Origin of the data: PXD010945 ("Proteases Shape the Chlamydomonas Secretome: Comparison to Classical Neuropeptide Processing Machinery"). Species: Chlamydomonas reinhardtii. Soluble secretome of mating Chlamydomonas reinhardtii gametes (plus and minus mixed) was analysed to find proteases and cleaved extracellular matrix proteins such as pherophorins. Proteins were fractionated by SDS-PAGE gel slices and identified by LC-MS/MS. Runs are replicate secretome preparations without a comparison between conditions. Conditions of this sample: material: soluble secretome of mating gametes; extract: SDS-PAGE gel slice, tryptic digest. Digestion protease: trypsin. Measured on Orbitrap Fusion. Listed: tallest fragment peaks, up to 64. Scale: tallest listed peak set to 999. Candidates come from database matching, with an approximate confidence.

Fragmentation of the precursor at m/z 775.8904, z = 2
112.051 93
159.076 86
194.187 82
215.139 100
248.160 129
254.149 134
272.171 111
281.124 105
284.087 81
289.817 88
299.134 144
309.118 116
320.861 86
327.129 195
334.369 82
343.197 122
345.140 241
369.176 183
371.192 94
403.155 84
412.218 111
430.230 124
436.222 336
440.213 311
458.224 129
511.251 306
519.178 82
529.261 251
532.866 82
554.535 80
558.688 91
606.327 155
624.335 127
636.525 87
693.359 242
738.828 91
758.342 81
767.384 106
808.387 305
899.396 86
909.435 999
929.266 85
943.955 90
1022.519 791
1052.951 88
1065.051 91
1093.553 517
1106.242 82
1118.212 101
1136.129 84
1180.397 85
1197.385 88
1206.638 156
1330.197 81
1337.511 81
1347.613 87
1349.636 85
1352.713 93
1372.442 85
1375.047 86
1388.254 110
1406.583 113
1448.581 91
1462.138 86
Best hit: ADGTLAITDSGIGMTK (99%)
Modified residues: none | Chemical formula: C64H111N17O25S | Calculated monoisotopic mass: 1549.7658 Da | Organism: Chlamydomonas reinhardtii | Measured neutral mass: 1549.766 Da
Peak annotations: {"y9": 909.435, "y10": 1022.519, "y11": 1093.553, "y4": 436.222, "b5-H2O": 440.213, "b6-H2O": 511.251, "y8": 808.387, "b6": 529.261, "y7": 693.359, "b4": 345.140, "b4-H2O": 327.129, "y12": 1206.638, "y6": 606.327, "y2": 248.160, "b5": 458.224, "b7-H2O": 624.335, "a5": 430.230, "internal GTLA": 343.197, "internal TL": 215.139, "a2": 159.076}